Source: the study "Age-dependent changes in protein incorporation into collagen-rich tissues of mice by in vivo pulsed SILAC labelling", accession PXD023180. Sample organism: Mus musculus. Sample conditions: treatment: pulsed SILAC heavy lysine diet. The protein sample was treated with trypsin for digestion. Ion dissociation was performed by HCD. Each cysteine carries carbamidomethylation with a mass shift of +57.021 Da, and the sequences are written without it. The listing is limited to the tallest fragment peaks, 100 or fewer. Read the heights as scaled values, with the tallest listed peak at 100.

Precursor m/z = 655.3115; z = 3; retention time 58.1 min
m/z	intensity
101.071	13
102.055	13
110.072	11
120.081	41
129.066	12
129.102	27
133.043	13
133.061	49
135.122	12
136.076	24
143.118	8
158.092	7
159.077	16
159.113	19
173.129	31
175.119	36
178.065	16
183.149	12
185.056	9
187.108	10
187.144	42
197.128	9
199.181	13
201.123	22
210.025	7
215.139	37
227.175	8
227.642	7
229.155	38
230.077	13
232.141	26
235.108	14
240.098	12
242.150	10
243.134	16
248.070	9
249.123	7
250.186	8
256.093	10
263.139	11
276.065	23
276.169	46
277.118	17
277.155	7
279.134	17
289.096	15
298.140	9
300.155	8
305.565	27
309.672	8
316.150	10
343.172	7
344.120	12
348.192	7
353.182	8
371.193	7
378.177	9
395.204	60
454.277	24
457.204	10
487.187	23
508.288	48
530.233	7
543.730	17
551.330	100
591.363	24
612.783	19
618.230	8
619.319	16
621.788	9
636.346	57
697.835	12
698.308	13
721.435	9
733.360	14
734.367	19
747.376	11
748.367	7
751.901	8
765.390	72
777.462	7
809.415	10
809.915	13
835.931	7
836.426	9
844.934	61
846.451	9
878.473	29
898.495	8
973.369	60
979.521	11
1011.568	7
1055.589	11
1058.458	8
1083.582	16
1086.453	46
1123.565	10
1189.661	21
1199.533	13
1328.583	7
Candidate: DCADRPEELLEQLYGR (99%)
Mass error: +1.1 ppm
Share of listed intensity explained: 42%
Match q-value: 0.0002
Measured neutral mass: 1962.913 Da
Residues whose order the peaks leave open: D1-C2, P6-E8
Peak assignments: Imm-Q 101.071 | Imm-E 102.055 | Imm-C(cam) 133.043 | Imm-Y 136.076 | y1-17 158.092 | y1 175.119 | y2 232.141 | a2 248.070 | b2 276.065 | internal ADR 343.172 | internal LEQ-18 353.182 | internal LEQ 371.193 | y3-17 378.177 | y3 395.204 | b8^2 487.187 | y4 508.288 | b9^2 543.730 | b5 618.230 | y5-17 619.319 | y5 636.346 | y6-18 747.376 | y6-17 748.367 | y12^2 751.901 | y6 765.390 | y13^2 809.415 | y13^2 M+1 809.915 | y14-18^2 835.931 | y14-17^2 836.426 | y14^2 844.934 | y7 878.473 | b8 973.369 | a9 1058.458 | b9 1086.453 | b10 1199.533 | b11 1328.583